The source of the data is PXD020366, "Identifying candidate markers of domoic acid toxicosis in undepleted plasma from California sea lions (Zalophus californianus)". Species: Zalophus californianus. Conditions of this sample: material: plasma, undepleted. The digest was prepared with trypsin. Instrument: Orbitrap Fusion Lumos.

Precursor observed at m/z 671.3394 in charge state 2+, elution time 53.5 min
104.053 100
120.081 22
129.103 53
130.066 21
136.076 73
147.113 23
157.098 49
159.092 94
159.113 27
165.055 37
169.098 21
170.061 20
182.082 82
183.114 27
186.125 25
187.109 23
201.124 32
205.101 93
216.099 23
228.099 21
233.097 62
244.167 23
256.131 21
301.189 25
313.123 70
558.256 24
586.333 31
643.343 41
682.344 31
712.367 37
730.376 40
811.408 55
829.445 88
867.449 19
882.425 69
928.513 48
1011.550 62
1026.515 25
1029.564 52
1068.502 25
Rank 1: GKGEGTLSVVTMY (prob. 99%)
Molecular formula: C58H96N14O20S | Matched intensity: 58% | Backbone bonds with an ion: 7 of 12 | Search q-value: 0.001 | Protein match: Complement C3 (C3, A0A6J2C6Z1) | Protein's organism: Zalophus californianus | Peptide ends: one end was not made by the enzyme | Residues whose order the peaks leave open: G1-K2, G3-L7
Matched peaks: Imm-M (104.053), Imm-Y (136.076), internal-SV-CO (159.113), b2-NH3 (169.098), y1 (182.082), internal-LS-H2O (183.114), b2 (186.125), internal-SV (187.109), internal-LS (201.124), internal-TM-CO (205.101), internal-TM (233.097), y2 (313.123), b7 (643.343), b8-H2O (712.367), b8 (730.376), b9 (829.445), b10 (928.513), b11-H2O (1011.550), b11 (1029.564)